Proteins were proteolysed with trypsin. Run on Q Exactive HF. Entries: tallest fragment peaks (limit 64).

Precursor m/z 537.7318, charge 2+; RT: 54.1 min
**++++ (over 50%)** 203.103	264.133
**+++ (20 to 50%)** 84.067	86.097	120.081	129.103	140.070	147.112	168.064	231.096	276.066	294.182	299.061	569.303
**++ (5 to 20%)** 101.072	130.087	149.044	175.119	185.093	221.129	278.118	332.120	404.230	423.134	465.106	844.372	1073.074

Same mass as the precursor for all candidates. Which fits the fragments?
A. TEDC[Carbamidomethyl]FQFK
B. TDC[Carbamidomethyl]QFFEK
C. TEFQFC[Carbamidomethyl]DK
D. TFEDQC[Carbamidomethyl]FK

Best fit: A
b and y ions matched: 5 for A, 1 for B, 3 for C and 2 for D.

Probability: 0.99
Matched peaks: {"147.112": "y1", "294.182": "y2", "569.303": "y4", "844.372": "y6", "231.096": "b2", "129.103": "y1-H2O", "130.087": "y1-NH3", "404.230": "y3-H2O", "203.103": "a2", "423.134": "internal DC[Carbamidomethyl]F", "101.072": "Q immonium", "120.081": "F immonium"}